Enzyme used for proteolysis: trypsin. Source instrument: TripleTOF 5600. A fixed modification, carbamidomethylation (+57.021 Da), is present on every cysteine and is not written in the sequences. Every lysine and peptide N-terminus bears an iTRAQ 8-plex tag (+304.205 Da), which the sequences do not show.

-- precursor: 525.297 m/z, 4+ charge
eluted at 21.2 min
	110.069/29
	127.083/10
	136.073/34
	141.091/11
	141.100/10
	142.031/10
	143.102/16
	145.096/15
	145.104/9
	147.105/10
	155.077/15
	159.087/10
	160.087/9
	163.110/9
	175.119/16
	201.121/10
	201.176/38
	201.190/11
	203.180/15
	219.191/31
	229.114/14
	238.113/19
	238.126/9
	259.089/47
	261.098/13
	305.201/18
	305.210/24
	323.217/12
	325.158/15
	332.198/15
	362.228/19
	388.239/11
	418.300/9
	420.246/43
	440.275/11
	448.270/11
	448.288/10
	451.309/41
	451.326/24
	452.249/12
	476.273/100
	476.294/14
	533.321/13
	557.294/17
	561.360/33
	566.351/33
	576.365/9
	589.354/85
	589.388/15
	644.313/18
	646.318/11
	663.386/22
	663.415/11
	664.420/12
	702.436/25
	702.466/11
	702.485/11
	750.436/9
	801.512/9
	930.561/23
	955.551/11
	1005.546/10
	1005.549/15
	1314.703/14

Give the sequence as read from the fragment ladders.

The 4+ precursor at m/z 525.297 corresponds to a neutral mass of 2097.159 Da.

The y series goes from the C-terminus, and its starting value is water plus a proton (19.018):
y1 451.326: +432.308 = K(+304.21)
y2 566.351: +115.025 = D
y3 663.386: +97.035 = P
y4 750.436: +87.050 = S
y 1005.549: +255.113 = an unassigned stretch
Remaining mass between the last y ion and MH+: 1092.62 = an unassigned stretch

Reading from the N-terminal end, the b series starts at a proton (1.007):
b1 362.228: +361.221 = G with the terminal +304.21
b2 476.273: +114.045 = N
b3 589.354: +113.081 = L/I
b4 702.436: +113.082 = L/I
b5 801.512: +99.076 = V
b6 930.561: +129.049 = E

The complement of y 1005.549 lies 163.06 from b 930.561: Y

These singly charged ions give only part of the sequence: GNLLVEY(255.113 Da)SPDK. I and L are not distinguished.

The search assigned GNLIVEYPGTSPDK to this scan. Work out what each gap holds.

The gap of 255.113 is PGT, calculated 255.122.
Its calculated mass is 2097.157 Da, and the precursor gives 2097.159.

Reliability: secure, 99%
Fragment assignments: 136.073 (immonium Y), 305.210 (intact tag), 332.198 (y3^2+), 362.228 (b1), 448.288 (a2), 451.326 (y1), 476.273 (b2), 561.360 (a3), 566.351 (y2), 589.354 (b3), 663.386 (y3), 702.436 (b4), 750.436 (y4), 801.512 (b5), 930.561 (b6), 1005.549 (y7)